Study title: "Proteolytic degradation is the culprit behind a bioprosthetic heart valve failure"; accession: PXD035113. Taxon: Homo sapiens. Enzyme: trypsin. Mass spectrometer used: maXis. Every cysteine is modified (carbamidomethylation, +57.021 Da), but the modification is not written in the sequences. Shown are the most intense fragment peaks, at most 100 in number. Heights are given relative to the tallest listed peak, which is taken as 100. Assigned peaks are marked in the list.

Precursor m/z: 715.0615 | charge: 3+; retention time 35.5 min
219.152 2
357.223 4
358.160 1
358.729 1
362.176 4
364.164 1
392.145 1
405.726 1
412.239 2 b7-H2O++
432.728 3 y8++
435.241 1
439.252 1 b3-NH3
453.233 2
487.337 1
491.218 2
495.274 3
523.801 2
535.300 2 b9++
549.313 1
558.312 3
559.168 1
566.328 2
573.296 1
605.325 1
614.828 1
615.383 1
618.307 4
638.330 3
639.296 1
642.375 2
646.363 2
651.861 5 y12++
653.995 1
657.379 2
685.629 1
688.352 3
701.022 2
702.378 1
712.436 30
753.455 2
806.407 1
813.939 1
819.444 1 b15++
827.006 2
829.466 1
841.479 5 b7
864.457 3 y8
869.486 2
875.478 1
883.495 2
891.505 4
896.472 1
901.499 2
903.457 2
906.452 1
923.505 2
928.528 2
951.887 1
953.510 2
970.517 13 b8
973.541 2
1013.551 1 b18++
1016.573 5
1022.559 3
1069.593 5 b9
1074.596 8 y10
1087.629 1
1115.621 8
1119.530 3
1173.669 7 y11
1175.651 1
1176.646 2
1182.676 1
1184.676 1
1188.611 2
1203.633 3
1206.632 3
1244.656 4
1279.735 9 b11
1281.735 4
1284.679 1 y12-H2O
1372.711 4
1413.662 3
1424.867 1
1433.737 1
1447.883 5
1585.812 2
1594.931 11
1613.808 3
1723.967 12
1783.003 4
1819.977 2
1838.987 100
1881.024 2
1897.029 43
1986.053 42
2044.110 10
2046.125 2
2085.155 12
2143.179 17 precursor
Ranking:
* IRWNASLEVPLASSIRTMV (0.90)
Mods: none
Calculated mass: 2142.1619 Da
Precursor error: +0.3 ppm
Intensity explained: 16%
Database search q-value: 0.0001
Protein match: Isoform 2 of Stonin-2 (STON2, Q8WXE9-3)
Protein positions: 902-920
Organism: Homo sapiens